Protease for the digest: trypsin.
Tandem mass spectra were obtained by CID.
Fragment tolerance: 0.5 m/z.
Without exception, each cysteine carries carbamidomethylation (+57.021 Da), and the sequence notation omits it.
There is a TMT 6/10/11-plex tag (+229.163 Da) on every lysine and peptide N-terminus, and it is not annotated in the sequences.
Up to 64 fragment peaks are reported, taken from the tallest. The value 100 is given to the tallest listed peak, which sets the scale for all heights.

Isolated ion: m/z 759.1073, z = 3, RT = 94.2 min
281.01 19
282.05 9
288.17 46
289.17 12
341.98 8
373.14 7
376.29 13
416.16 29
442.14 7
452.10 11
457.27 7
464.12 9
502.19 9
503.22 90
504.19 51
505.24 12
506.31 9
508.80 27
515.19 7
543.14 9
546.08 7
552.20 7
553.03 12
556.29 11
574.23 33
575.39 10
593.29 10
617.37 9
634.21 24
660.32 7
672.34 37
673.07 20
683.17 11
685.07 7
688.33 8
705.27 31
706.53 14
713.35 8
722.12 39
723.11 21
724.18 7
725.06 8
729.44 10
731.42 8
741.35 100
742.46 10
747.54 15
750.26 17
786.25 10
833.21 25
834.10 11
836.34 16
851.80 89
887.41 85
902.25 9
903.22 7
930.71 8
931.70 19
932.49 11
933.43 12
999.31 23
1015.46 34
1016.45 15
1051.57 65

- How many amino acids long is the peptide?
  The peptide is 18 residues long.

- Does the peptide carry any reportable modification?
  Negative.

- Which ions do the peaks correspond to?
  288.17 y2 +LR, 416.16 y3 +Q, 503.22 y4 +S, 574.23 y5 +A, 705.27 y6 +M, 593.29 b3 +LYS, 1015.46 b7, 722.12 b11^2+, 851.80 b13^2+ +QM, 887.41 b14^2+ +A, 930.71 b15^2+ +S, 1051.57 b17^2+ +QL, 672.34 b10^2+ or b4-18, 575.39 y5 isotope, 1016.45 b7 isotope

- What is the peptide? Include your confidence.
  LYSPVLISQLVQMASQLR
Conf.: 0.99